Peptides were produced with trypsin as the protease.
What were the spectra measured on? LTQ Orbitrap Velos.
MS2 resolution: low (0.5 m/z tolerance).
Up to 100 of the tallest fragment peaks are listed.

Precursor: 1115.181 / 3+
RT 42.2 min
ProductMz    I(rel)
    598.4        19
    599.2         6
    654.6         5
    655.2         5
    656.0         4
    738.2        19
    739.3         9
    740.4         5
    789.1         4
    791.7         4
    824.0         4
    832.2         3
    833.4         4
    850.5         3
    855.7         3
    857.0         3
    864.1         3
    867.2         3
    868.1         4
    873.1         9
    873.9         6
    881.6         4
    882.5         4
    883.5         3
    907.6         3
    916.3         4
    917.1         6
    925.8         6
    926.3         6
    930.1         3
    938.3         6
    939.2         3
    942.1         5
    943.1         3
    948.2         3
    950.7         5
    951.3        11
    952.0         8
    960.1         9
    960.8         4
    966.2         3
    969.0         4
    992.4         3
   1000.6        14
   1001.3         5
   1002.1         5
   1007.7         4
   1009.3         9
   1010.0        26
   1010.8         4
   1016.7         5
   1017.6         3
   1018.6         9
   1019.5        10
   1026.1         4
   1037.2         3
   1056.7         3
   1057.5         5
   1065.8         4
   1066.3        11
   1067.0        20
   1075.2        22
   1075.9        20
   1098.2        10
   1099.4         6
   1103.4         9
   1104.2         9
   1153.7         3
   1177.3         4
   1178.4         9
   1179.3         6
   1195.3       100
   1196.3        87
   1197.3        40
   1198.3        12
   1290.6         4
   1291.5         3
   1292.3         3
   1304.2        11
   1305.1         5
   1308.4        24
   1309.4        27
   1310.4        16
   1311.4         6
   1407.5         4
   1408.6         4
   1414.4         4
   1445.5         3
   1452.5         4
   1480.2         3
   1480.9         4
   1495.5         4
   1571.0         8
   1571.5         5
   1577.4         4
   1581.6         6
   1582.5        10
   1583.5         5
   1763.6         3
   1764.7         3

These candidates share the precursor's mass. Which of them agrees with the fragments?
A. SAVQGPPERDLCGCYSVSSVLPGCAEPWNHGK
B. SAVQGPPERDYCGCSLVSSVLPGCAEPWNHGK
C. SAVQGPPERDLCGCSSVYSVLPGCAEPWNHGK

The answer is A. Series b and y, matched ions: 26 for A, 22 for B and 21 for C.

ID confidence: high, 99%
Peak identities:
- 598.4: y11++
- 738.2: y6
- 739.3: y6 iso1
- 867.2: y7
- 938.3: y8
- 939.2: y8 iso1
- 1018.6: b20++
- 1075.2: b21++
- 1098.2: y10
- 1099.4: y10 iso1
- 1178.4: y11-NH3
- 1179.3: y11-NH3 iso1
- 1195.3: y11
- 1196.3: y11 iso1
- 1308.4: y12
- 1407.5: y13
- 1581.6: y15